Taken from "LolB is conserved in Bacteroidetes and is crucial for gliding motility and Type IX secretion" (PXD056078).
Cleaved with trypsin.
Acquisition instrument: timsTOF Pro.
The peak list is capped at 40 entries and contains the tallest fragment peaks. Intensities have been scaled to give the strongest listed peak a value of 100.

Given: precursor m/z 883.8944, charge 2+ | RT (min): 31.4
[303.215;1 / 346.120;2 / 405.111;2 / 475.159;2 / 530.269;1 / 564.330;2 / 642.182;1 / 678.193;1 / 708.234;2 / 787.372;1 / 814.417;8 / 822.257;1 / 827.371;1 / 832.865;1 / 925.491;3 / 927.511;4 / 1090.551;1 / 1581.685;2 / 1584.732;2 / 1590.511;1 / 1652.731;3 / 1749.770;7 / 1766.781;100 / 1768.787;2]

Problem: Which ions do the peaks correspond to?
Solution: 303.22 [y2], 564.33 [y4], 814.42 [y6], 927.51 [y7], 1090.55 [y8], 1581.69 [y12], 1652.73 [y13], 346.12 [b3], 475.16 [b4], 822.26 [b7-H2O], 1766.78 [parent]

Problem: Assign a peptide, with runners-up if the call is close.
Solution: {"NAC[Carbamidomethyl]EDSYISYFNKR": "near certain"}

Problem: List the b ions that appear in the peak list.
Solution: b3 and b4.

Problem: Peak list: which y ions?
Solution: y2, y4, y6, y7, y8, y12 and y13.

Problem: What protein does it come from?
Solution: Lipoprotein (SAMN05444388_106112, A0A1M5PZC4), residues 349 to 362.